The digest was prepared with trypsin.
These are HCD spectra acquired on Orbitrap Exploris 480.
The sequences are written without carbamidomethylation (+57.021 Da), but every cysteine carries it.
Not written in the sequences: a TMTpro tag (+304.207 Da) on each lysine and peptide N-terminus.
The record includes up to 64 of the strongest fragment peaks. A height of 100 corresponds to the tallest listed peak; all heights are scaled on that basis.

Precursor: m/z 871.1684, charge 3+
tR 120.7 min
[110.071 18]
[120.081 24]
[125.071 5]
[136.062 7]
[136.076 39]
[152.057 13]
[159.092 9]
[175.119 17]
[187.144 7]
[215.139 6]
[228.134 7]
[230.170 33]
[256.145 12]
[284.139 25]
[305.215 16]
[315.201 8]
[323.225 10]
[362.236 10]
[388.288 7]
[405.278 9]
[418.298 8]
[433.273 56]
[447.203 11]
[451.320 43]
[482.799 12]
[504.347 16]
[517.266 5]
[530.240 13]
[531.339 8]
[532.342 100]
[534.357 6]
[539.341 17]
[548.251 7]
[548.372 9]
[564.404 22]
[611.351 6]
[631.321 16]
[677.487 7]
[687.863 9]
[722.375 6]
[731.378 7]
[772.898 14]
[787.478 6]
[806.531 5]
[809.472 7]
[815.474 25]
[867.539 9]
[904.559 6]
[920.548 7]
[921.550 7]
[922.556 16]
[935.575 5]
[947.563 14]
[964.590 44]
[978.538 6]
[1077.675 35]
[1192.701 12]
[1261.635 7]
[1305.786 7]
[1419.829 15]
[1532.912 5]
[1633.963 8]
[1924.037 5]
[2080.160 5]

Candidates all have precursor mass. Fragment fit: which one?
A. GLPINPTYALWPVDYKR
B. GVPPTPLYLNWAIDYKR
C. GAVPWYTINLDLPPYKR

C. Looking at matched b and y ions, we get 2 for A, 2 for B and 17 for C.

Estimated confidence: 0.99
Interpreted peaks:
y1: 175.119
y4: 867.539
y5: 964.590
y5^2: 482.799
y6: 1077.675
y6^2: 539.341
y7: 1192.701
y8: 1305.786
y9: 1419.829
y10: 1532.912
y11: 1633.963
y14: 2080.160
b1: 362.236
b2: 433.273
b3: 532.342
b5: 815.474
b6: 978.538
y5-17: 947.563
a2: 405.278
a3: 504.347
a5: 787.478
TI-28 internal: 187.144
TI internal: 215.139
IN internal: 228.134
PW-28 internal: 256.145
PW internal: 284.139
PWY internal: 447.203
PWYT internal: 548.251
Y immonium: 136.076
W immonium: 159.092
tag ion: 305.215